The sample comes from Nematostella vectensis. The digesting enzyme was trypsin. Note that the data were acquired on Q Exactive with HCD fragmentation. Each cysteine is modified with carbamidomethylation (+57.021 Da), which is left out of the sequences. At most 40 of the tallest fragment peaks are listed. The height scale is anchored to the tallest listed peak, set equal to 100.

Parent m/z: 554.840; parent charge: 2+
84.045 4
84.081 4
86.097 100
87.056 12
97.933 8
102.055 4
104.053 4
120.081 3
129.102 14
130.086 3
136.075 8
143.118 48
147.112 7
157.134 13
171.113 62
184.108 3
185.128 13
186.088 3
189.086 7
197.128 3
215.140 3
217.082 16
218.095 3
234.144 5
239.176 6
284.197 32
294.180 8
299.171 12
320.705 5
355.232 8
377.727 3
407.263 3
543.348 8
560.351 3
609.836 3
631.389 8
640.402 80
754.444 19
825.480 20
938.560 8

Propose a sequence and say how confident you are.
AVLANPPVLSK - 0.99

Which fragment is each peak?
84.081  imm(K-NH3)
86.097  imm(L/I)
87.056  imm(N)
129.102  y1-H2O
130.086  y1-NH3
143.118  a2
147.112  y1
157.134  internal LA-CO
171.113  b2
185.128  internal LA
186.088  internal AN
197.128  internal PV
234.144  y2
284.197  b3
294.180  internal PPV
299.171  internal LAN
320.705  y6++
355.232  b4
377.727  y7++
407.263  internal PPVL
543.348  y5
640.402  y6
754.444  y7
825.480  y8
938.560  y9